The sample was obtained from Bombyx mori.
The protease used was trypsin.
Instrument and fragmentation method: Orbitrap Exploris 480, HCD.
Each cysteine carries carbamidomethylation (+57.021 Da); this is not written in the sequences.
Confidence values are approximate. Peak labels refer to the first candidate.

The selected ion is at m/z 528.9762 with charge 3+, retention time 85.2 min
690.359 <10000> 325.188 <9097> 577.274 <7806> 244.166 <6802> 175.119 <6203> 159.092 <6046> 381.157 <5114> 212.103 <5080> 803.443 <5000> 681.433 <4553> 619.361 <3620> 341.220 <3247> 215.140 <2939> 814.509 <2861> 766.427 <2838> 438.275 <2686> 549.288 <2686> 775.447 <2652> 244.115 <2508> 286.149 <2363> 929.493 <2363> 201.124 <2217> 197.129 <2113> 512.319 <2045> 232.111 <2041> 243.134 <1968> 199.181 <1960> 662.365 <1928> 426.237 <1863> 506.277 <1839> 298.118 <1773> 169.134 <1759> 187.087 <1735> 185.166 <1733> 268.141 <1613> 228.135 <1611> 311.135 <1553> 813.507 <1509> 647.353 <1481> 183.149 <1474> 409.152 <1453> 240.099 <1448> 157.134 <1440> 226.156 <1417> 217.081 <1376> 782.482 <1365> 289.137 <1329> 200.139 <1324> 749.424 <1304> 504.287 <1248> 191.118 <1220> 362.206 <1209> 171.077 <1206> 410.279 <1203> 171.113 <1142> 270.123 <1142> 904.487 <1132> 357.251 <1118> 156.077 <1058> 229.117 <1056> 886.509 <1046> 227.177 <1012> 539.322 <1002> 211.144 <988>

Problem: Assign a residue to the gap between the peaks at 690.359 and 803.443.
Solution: The gap comes to 113.084. The residue that fits is leucine or isoleucine (L/I), residue mass 113.084.

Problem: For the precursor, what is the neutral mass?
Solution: The calculation (m/z − 1.00728) × 3 returns 1583.907 Da.

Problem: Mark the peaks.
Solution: {"226.16": "y2-18", "244.17": "y2", "268.14": "b2-17", "289.14": "b4^2", "325.19": "int. PNI", "341.22": "y6^2", "357.25": "y3", "426.24": "int. LTPN", "438.28": "int. PNII", "549.29": "b9-18^2", "577.27": "b4", "662.37": "a5", "681.43": "y6", "690.36": "b5", "775.45": "a6", "782.48": "y7", "803.44": "b6", "904.49": "b7"}

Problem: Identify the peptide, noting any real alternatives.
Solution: QRYELLTPNIIPK
Confidence: 0.99

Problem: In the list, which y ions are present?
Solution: y2, y3, y6 and y7.